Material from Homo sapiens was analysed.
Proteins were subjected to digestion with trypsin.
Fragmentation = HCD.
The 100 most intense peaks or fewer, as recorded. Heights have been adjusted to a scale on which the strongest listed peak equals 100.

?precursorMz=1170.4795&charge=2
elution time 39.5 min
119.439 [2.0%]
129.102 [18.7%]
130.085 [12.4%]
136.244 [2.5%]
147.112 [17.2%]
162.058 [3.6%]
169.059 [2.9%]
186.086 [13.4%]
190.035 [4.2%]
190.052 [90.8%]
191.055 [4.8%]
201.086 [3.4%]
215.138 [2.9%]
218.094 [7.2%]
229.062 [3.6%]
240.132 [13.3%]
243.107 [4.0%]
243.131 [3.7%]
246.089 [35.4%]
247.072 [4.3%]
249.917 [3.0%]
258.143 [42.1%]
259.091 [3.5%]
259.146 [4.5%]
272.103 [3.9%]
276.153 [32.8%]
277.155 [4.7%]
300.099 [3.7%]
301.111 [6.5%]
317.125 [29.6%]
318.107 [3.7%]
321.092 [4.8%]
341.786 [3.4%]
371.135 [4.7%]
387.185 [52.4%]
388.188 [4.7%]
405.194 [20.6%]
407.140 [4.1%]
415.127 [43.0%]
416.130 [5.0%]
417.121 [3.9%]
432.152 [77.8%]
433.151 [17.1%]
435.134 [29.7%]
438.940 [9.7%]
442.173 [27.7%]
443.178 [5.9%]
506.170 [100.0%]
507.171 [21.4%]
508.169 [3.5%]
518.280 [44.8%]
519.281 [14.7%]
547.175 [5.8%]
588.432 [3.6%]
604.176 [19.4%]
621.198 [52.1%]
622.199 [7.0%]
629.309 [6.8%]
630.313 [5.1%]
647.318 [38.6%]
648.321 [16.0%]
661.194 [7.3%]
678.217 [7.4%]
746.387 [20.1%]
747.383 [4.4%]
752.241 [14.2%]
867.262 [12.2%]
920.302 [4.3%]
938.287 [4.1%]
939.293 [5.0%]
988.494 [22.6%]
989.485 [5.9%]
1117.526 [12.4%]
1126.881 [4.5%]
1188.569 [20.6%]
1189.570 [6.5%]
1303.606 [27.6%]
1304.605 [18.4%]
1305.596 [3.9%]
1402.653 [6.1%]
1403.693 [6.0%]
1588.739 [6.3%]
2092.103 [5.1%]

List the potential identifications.
[Acetyl]-M[Oxidation]MNADMDAVDAENQVELEEK
Confidence in the match: 0.95
Runners-up: none

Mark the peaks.
- 147.112: y1
- 276.153: y2
- 405.194: y3
- 518.280: y4
- 647.318: y5
- 746.387: y6
- 988.494: y8
- 1117.526: y9
- 1188.569: y10
- 1303.606: y11
- 1402.653: y12
- 1588.739: y14
- 190.052: b1
- 321.092: b2
- 435.134: b3
- 506.170: b4
- 621.198: b5
- 752.241: b6
- 867.262: b7
- 938.287: b8
- 129.102: y1-H2O
- 130.085: y1-NH3
- 258.143: y2-H2O
- 387.185: y3-H2O
- 629.309: y5-H2O
- 371.135: b3-CH4SO
- 417.121: b3-H2O
- 442.173: b4-CH4SO
- 604.176: b5-NH3
- 920.302: b8-H2O
- 162.058: a1
- 407.140: a3
- 186.086: internal NA
- 201.086: internal AE
- 215.138: internal EL-CO
- 218.094: internal MN-CO
- 243.107: internal NQ
- 243.131: internal EL
- 246.089: internal MN
- 247.072: internal DM
- 259.091: internal EE
- 301.111: internal NAD
- 317.125: internal MNA
- 318.107: internal ADM
- 432.152: internal MNAD
- 191.055: b1 iso1
- 259.146: y2-H2O iso1
- 277.155: y2 iso1
- 388.188: y3-H2O iso1
- 443.178: b4-CH4SO iso1
- 507.171: b4 iso1
- 519.281: y4 iso1
- 622.199: b5 iso1
- 630.313: y5-H2O iso1
- 648.321: y5 iso1
- 1189.570: y10 iso1
- 1304.605: y11 iso1

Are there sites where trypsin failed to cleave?
It has none.

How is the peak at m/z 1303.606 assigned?
The m/z 1303.606 peak is y11, meaning the last 11 residues (DAENQVELEEK), charge 1+.

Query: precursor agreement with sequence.
Calculated m/z: 1170.4874; error: -6.8 ppm.